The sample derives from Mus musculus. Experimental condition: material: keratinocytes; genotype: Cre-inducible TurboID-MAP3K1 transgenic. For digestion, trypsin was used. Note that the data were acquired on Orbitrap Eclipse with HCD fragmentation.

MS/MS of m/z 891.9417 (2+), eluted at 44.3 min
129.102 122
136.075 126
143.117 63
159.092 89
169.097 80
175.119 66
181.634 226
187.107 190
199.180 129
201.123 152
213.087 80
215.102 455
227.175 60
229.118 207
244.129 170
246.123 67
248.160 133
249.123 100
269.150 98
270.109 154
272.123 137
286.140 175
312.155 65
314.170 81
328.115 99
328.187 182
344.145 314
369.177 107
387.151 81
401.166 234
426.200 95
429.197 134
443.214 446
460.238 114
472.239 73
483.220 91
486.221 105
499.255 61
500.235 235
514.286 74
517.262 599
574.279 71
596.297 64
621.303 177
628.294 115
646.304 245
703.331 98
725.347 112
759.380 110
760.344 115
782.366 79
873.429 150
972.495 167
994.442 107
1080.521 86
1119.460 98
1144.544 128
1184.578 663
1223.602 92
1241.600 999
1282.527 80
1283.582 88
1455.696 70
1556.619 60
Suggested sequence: VDIDVPD[Carbamidomethyl]VNIEGPDTK 90%
PTMs: carbamidomethylation on D7; Precursor error: +0.3 ppm; Bond coverage: 12 of 15; Neutral mass: 1781.869 Da; Residues whose order the peaks leave open: V1-D2, P13-D14, T15-K16
Peak identities: {"y(1)-18": 129.10, "a(2)": 187.11, "int DI-28": 201.12, "int PD": 213.09, "b(2)": 215.10, "int DI": 229.12, "int D[Carbamidomethyl]V-28": 244.13, "y(2)": 248.16, "int PD[Carbamidomethyl]": 270.11, "int D[Carbamidomethyl]V": 272.12, "int DVP": 312.16, "b(3)": 328.19, "int DID": 344.15, "int VPD[Carbamidomethyl]": 369.18, "b(4)": 443.21, "y(4)": 460.24, "int PD[Carbamidomethyl]VN": 483.22, "y(5)-18": 499.26, "y(5)-17": 500.24, "y(5)": 517.26, "y(11)^2+": 621.30, "y(6)-18": 628.29, "y(6)": 646.30, "int PD[Carbamidomethyl]VNIE": 725.35, "y(7)": 759.38, "y(8)": 873.43, "y(9)": 972.50, "y(10)": 1144.54, "y(11)-18": 1223.60, "y(11)": 1241.60, "y(13)": 1455.70}